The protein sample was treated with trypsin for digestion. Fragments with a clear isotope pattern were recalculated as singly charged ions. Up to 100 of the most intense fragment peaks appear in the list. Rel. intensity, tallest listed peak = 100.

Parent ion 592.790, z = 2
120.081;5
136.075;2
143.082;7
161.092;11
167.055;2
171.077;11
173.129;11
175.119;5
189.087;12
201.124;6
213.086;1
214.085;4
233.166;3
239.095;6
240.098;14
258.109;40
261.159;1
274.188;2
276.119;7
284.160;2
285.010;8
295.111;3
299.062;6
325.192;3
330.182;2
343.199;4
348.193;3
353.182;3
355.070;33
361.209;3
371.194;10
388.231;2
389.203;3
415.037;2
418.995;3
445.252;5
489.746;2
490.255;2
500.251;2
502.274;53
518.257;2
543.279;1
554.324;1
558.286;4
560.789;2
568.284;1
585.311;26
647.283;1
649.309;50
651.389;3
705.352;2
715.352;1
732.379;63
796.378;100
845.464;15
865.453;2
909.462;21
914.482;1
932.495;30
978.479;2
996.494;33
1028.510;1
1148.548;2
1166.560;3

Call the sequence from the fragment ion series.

Precursor at m/z 592.790 and 2+, hence neutral mass 1183.565 Da.

The y ions, taken from the C-terminus, build up from water plus a proton (19.018):
y1 175.119: +156.101 = R
y2 274.188: +99.069 = V
y3 388.231: +114.043 = N
y4 445.252: +57.021 = G
y5 502.274: +57.022 = G
y6 649.309: +147.035 = M(+15.99)
y7 796.378: +147.069 = F
y8 909.462: +113.084 = L/I
y9 996.494: +87.032 = S
Step from the last y ion to MH+: 188.08 = a gap, perhaps G + M, or S + T

b series (read from the N-terminus; start 1.007, a proton):
b2 189.087: +188.080 = a gap, perhaps G + M, or S + T
b3 276.119: +87.032 = S
b4 389.203: +113.084 = L/I

Partial sequence: <188.080>SLFM(+15.99)GGNVR. Each L may be isoleucine.

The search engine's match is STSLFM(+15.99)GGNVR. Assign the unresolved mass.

ST accounts for the 188.080 gap (calc. 188.080).
Peptide mass: 1183.566 Da (calculated).

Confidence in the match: confident
Peak identities: 120.081 = imm. F, 161.092 = a2, 171.077 = b2-H2O, 173.129 = int. SL-CO, 175.119 = y1, 189.087 = b2, 201.124 = int. SL, 233.166 = int. LF-CO, 258.109 = b3-H2O, 261.159 = int. LF, 274.188 = y2, 276.119 = b3, 295.111 = int. FM(+15.99), 330.182 = int. SLF-H2O, 348.193 = int. SLF, 361.209 = a4, 371.194 = b4-H2O, 388.231 = y3, 389.203 = b4, 445.252 = y4, 489.746 = y9-H2O²⁺, 502.274 = y5, 518.257 = b5-H2O, 560.789 = precursor-CH4SO²⁺, 585.311 = y6-CH4SO, 649.309 = y6, 732.379 = y7-CH4SO, 796.378 = y7, 845.464 = y8-CH4SO, 909.462 = y8, 932.495 = y9-CH4SO, 978.479 = y9-H2O, 996.494 = y9